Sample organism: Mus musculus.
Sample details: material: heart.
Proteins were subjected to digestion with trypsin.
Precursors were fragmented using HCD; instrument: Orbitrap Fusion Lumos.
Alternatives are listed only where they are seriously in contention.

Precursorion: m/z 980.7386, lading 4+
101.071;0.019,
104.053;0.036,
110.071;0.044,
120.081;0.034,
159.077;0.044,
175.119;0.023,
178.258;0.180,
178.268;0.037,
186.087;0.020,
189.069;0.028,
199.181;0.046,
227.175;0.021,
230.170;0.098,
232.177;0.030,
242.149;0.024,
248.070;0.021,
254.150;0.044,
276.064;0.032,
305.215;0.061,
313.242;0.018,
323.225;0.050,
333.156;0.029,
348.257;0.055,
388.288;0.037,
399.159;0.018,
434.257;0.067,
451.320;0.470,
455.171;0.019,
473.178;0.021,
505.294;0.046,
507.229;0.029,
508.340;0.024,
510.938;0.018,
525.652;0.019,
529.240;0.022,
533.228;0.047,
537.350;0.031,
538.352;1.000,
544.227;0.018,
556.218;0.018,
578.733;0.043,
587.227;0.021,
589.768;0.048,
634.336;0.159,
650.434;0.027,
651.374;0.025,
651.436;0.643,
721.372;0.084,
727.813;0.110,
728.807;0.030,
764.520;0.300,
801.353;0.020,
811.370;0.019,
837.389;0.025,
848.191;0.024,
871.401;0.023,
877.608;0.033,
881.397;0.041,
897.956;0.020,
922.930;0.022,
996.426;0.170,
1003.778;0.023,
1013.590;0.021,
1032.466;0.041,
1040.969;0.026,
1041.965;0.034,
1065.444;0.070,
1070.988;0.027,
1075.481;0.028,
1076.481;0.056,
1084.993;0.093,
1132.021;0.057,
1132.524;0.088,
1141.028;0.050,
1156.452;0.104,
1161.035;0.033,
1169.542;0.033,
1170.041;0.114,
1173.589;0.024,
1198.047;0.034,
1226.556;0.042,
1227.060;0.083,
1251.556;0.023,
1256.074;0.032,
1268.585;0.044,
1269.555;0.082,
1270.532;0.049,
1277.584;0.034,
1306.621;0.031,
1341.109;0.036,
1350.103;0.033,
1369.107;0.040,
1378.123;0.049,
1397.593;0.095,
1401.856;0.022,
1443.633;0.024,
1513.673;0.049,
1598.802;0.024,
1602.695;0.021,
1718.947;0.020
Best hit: [+304.2071]-EAESC[+57.0215]DC[+57.0215]LQGFQLTHSLGGGTGSGMGTLLISK[+304.2071]
Assignment confidence: probable
Not ruled out: none
Modifications: a TMTpro tag on the N-terminus, carbamidomethylation on C5, carbamidomethylation on C7 and a TMTpro tag on K32
Chemical formula: C153[13C]14H273N41[15N]4O56S3
Error: -4.0 ppm
Matched intensity: 66%
Cleavages seen: 18 of 31
Order taken from the database: L8-Q9, G10-H15, S16-L17, T21-T27
Ions assigned: [(101.07, "imm Q"), (104.05, "imm M"), (110.07, "imm H"), (120.08, "imm F"), (159.08, "internal GT"), (186.09, "internal QG"), (189.07, "internal GM"), (199.18, "internal LL-CO"), (227.18, "internal LL"), (242.15, "internal LQ"), (248.07, "internal SC[+57.0215]"), (276.06, "internal C[+57.0215]D"), (305.22, "tag ion"), (333.16, "internal QGF"), (434.26, "b1"), (451.32, "y1"), (505.29, "b2"), (538.35, "y2"), (634.34, "b3"), (651.44, "y3"), (721.37, "b4"), (764.52, "y4"), (877.61, "y5"), (881.40, "b5"), (996.43, "b6"), (1032.47, "b15-NH3 2+"), (1040.97, "b15 2+"), (1075.48, "b16-H2O 2+"), (1132.02, "b17-H2O 2+"), (1132.52, "b17-NH3 2+"), (1141.03, "b17 2+"), (1156.45, "b7"), (1161.04, "b18-NH3 2+"), (1169.54, "b18 2+"), (1198.05, "b19 2+"), (1226.56, "b20 2+"), (1227.06, "b20 2+ iso1"), (1268.59, "b21-NH3 2+"), (1369.11, "b24-NH3 2+"), (1397.59, "b9"), (1513.67, "b27-NH3 2+")]